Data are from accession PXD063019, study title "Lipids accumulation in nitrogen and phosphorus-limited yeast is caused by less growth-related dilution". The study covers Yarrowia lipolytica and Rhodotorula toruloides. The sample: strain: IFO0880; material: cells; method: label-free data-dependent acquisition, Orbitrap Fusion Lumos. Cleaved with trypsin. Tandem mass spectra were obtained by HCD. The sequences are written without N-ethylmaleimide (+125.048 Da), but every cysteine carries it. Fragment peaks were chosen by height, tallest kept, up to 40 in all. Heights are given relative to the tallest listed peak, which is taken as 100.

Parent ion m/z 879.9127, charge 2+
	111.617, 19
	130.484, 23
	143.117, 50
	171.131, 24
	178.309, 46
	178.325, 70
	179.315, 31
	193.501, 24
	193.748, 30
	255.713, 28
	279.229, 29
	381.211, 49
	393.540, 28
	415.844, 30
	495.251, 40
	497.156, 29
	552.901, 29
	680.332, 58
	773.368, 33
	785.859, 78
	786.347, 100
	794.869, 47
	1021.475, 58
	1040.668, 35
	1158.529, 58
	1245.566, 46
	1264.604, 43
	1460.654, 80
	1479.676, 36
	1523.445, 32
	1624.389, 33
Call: GIQGGTSHCLGQNFSK - 99%
PTMs: only the fixed ones | Formula: C74H115N23O25S | Mass error: -2.7 ppm | Intensity explained: 51% | Cleavages seen: 8 of 15 | Precursor neutral mass: 1757.811 Da | Stretches of unproven order: G1-I2, G4-T6, C9-L10, G11-Q12, F14-K16
Assigned peaks:
ion	m/z
a2	143.12
y3	381.21
y4	495.25
y6	680.33
y14-18(2+)	785.86
y14-17(2+)	786.35
y14(2+)	794.87
y8	1021.48
y9	1158.53
y10	1245.57
y13	1460.65